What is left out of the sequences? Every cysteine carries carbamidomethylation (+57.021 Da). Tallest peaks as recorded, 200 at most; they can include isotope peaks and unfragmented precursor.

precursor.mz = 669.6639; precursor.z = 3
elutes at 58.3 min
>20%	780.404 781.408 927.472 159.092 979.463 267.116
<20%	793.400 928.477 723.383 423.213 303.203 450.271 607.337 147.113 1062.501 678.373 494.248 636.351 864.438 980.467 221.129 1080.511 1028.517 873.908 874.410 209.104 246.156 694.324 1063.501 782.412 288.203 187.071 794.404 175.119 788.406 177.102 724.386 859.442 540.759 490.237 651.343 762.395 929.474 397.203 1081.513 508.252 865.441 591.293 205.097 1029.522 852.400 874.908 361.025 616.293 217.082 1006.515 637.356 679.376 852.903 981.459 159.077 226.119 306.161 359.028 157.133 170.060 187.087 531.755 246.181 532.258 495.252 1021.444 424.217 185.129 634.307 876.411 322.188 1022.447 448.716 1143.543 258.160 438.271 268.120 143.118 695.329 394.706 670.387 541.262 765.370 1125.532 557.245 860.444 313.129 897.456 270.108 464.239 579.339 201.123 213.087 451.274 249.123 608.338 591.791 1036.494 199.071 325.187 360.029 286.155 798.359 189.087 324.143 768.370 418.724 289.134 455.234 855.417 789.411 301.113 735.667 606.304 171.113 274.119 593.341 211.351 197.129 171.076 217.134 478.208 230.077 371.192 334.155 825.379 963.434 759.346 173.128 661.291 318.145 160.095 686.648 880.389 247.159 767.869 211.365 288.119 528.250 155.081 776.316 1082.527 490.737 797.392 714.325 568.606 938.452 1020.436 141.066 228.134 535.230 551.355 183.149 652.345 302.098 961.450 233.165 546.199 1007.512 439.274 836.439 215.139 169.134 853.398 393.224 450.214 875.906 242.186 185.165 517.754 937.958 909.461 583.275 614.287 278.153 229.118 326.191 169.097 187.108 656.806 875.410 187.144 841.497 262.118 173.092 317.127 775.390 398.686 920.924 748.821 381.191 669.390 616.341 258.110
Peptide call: VWHALADADTFGSWFGVK
Estimated confidence: 0.99
Modified residues: none
Formula: C96H131N23O25
Matched intensity: 64%
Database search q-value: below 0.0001
Protein: Vanillate O-demethylase oxidoreductase VanB (H16_B2136, Q0JZA6)
Protein positions: 21-38
Residues whose order the peaks leave open: V1-W2
Peak assignments:
  147.113 y1
  246.181 y2
  303.203 y3
  450.271 y4
  636.351 y5
  723.383 y6
  780.404 y7
  927.472 y8
  464.239 y8(2+)
  1028.517 y9
  1143.543 y10
  286.155 b2
  423.213 b3
  494.248 b4
  607.337 b5
  678.373 b6
  793.400 b7
  397.203 b7(2+)
  864.438 b8
  979.463 b9
  490.237 b9(2+)
  1080.511 b10
  540.759 b10(2+)
  762.395 y7-18
  909.461 y8-18
  455.234 y8-18(2+)
  1125.532 y10-18
  775.390 b7-18
  961.450 b9-18
  1062.501 b10-18
  531.755 b10-18(2+)
  258.160 a2
  579.339 a5
  836.439 a8
  157.133 AL-28 internal
  159.077 AD-28 internal
  177.102 FG-28 internal
  185.129 AL internal
  187.071 AD internal
  189.087 DT-28 internal
  199.071 DT-18 internal
  205.097 FG internal
  209.104 HA internal
  217.082 DT internal
  221.129 TF-28 internal
  249.123 TF internal
  258.110 ADA internal
  270.108 ADT-18 internal
  274.119 SW internal
  288.119 ADT internal
  302.098 DAD internal
  306.161 WF-28 internal
  322.188 HAL internal
  324.143 WH internal
  334.155 WF internal
  371.192 ALAD internal
  393.224 HALA internal
  478.208 FGSW internal
  159.092 imm(W)
  160.095 imm(W) isotope
  424.217 b3 isotope
  451.274 y4 isotope
  490.737 b9(2+) isotope
  495.252 b4 isotope
  532.258 b10-18(2+) isotope
  541.262 b10(2+) isotope
  608.338 b5 isotope
  637.356 y5 isotope
  679.376 b6 isotope
  724.386 y6 isotope
  781.408 y7 isotope
  782.412 y7 2nd isotope
  794.404 b7 isotope
  865.441 b8 isotope
  928.477 y8 isotope
  929.474 y8 2nd isotope
  980.467 b9 isotope
  1029.522 y9 isotope
  1063.501 b10-18 isotope
  1081.513 b10 isotope

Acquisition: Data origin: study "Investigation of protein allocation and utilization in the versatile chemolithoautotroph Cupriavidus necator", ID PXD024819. The sample was sourced from Cupriavidus necator H16. Sample conditions: strain: H16 (DSM 428); genome: GCA_000009285.2; material: whole cells; setting: chemostat steady state; medium: minimal medium, ammonium limitation (fructose carbon source); dilution rate: 0.20 per hour. The protease used was trypsin. Spectra were acquired by HCD fragmentation; the instrument was Q Exactive HF.